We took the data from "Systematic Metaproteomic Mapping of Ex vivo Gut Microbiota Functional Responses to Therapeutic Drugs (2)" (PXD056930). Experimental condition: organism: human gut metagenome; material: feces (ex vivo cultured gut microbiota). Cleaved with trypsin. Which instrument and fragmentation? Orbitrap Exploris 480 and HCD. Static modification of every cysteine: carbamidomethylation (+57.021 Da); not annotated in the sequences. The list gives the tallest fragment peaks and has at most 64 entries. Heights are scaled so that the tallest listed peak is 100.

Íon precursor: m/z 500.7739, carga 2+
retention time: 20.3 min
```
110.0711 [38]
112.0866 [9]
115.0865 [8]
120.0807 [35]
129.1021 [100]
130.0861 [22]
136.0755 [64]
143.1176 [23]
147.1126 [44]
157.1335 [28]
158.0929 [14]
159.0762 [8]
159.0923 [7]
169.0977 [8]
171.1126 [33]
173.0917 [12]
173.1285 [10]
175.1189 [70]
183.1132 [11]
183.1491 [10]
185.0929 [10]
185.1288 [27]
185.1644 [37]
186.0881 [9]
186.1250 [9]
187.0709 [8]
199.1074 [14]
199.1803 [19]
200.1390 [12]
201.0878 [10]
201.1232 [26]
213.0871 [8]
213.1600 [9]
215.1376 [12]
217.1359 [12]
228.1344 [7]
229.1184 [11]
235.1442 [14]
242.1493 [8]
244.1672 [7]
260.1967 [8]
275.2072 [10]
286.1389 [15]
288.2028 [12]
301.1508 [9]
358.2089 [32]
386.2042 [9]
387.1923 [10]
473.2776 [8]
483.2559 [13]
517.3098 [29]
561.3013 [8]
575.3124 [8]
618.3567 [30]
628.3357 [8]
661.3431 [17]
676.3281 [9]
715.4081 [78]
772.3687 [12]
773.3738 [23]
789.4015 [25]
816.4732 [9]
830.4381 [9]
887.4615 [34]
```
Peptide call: IGDPTGALTR (99%)
Modifications: none | Elemental formula: C42H73N13O15 | Monoisotopic mass: 999.5349 Da | Explained intensity: 31% | Bond coverage: 6 of 9 | Observed mass: 999.533 Da
Explained peaks:
ion	m/z
R-NH3 immonium	112.0866
a2	143.1176
y1-NH3	158.0929
b2	171.1126
y1	175.1189
internal GAL	242.1493
b3	286.1389
y7^2	358.2089
y5	517.3098
y6	618.3567
y7	715.4081
y8	830.4381
y9	887.4615